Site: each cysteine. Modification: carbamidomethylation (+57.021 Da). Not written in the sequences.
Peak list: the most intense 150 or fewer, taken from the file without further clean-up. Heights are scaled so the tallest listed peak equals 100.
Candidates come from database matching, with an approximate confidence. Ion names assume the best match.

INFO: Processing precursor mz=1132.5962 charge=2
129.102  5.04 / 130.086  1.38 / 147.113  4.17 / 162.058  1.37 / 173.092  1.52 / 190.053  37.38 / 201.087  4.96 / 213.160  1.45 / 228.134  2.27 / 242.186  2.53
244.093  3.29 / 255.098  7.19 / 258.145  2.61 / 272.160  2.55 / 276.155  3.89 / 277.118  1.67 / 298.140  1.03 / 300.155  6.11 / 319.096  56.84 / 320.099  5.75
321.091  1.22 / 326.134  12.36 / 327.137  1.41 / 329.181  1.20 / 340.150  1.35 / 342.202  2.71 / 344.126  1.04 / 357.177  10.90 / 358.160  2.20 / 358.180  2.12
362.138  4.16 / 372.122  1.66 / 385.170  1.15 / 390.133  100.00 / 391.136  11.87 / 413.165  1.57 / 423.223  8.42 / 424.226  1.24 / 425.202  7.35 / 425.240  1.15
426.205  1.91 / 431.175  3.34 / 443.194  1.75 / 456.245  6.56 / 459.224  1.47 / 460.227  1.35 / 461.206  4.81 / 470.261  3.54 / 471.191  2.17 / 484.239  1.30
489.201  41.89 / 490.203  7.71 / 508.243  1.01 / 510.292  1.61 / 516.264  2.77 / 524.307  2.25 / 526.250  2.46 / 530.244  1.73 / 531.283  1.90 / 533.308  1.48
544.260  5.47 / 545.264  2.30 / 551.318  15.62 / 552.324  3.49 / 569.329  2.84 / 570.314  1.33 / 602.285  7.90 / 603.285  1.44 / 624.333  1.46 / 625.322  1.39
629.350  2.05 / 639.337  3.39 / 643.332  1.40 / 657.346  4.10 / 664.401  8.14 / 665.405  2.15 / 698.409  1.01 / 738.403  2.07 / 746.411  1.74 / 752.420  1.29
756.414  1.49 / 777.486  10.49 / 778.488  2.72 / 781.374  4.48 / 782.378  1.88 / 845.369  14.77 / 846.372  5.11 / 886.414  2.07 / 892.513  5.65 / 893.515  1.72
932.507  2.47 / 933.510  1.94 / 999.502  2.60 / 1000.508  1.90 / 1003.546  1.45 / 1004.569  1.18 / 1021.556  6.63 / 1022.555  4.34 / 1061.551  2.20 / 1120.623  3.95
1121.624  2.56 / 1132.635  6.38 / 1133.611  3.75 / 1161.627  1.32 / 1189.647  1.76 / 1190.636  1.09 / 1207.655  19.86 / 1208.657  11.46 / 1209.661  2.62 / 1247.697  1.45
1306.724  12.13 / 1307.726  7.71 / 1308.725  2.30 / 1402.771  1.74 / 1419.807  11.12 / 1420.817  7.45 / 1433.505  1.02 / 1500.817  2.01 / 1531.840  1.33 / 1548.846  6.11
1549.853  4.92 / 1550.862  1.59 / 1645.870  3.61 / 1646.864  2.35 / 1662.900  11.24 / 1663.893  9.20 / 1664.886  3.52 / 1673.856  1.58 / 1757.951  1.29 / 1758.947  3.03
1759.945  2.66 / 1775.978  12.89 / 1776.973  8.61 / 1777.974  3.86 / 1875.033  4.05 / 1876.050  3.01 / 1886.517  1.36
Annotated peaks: y_1+ 147.11, y_2+ 276.16, y_3+ 423.22, y_4+ 551.32, y_5+ 664.40, y_6+ 777.49, y_7+ 892.51, y_8+ 1021.56, y_9+ 1120.62, y_10+ 1207.66, y_11+ 1306.72, y_12+ 1419.81, y_13+ 1548.85, y_14+ 1662.90, y_15+ 1775.98, y_16+ 1875.03, b_1+ 190.05, b_2+ 319.10, b_3+ 390.13, b_4+ 489.20, b_5+ 602.29, b_7+ 845.37, y_1-H2O+ 129.10, y_1-NH3+ 130.09, y_2-H2O+ 258.15, y_4-H2O+ 533.31, y_8-H2O+ 1003.55, y_10-H2O+ 1189.65, y_12-NH3+ 1402.77, y_14-NH3+ 1645.87, y_15-NH3+ 1758.95, b_2-CH4SO+ 255.10, b_3-CH4SO+ 326.13, b_3-H2O+ 372.12, b_4-CH4SO+ 425.20, b_4-H2O+ 471.19, b_7-CH4SO+ 781.37, a_1+ 162.06, a_3+ 362.14, a_4+ 461.21, int. EA-CO 173.09, int. EA 201.09, int. VL 213.16, int. LN 228.13, int. LK 242.19, int. NE 244.09, int. FE 277.12, int. EAV 300.16, int. EDL-H2O 340.15, int. ELV 342.20, int. LNE 357.18, int. EDL 358.16, int. SVED 431.18, int. VLNE 456.25, int. LNEL 470.26, b_2+ 13C 320.10, b_3-CH4SO+ 13C 327.14, int. LNE 13C 358.18, b_3+ 13C 391.14, y_3+ 13C 424.23, b_4-CH4SO+ 13C 426.21, b_4+ 13C 490.20, y_4+ 13C 552.32, b_5+ 13C 603.29, y_5+ 13C 665.41, y_6+ 13C 778.49, b_7-CH4SO+ 13C 782.38, b_7+ 13C 846.37, y_7+ 13C 893.52, y_8+ 13C 1022.56, y_9+ 13C 1121.62, y_10+ 13C 1208.66, y_10+ 13C2 1209.66, y_11+ 13C 1307.73, y_11+ 13C2 1308.73, y_12+ 13C 1420.82, y_13+ 13C 1549.85, y_13+ 13C2 1550.86, y_14-NH3+ 13C 1646.86, y_14+ 13C 1663.89, y_14+ 13C2 1664.89, y_15-NH3+ 13C 1759.95, y_15+ 13C 1776.97, y_15+ 13C2 1777.97, y_16+ 13C 1876.05
Top candidate: [+42.0106]-M[+15.9949]EAVLNELVSVEDLLKFEK (almost certain)
PTMs: acetylation on the N-terminus and oxidation on M1
Formula: C101H166N22O34S
Calculated monoisotopic mass: 2263.1658 Da
Error: +5.3 ppm
Bond coverage: 18 of 18
Order taken from the database: none

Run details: Material from Homo sapiens was analysed. Conditions of this sample: clinical group: histologically normal; time: adult; material: frontal cortex; extract: basic reversed-phase peptide fractionation; method: basic reversed-phase fractionation, LTQ Orbitrap Elite; fraction: 03. Proteins were cut into peptides with trypsin. Precursors were fragmented using HCD.